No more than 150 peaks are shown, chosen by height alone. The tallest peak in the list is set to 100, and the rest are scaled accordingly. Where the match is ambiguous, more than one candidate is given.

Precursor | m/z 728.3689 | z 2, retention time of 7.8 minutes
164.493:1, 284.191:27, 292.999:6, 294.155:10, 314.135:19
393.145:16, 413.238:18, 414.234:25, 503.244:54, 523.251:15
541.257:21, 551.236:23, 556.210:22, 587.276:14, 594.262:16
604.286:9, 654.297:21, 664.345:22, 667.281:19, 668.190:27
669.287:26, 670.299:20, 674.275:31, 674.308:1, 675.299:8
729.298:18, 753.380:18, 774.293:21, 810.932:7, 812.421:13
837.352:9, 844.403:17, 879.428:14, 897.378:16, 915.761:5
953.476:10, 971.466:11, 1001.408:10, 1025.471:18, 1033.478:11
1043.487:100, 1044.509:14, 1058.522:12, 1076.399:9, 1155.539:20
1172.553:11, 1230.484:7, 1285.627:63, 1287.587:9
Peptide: (cam)-IIEPNEVTPSGDK
Est. probability: 0.85
Mods: carbamidomethylation on the N-terminus
Mass error: -1.4 ppm
Matched intensity: 42%
Cleavages seen: 6 of 12
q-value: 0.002
Protein's organism: Mus musculus
Precursor neutral mass: 1454.723 Da
Residues the ladder does not order: P4-E6, P9-K13
Annotation: b2 at 284.191; b3 at 413.238; y5 at 503.244; int. PNEVT at 541.257; y6-17 at 587.276; y6 at 604.286; b6 at 753.380; b8 at 953.476; y10-18 at 1025.471; y10 at 1043.487; y11-17 at 1155.539; y11 at 1172.553; y12 at 1285.627

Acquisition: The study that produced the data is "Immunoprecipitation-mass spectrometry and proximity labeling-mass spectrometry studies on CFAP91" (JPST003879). Sample origin: Mus musculus. Sample details: method: nanoLC-MS/MS, timsTOF Pro. The digestion used trypsin.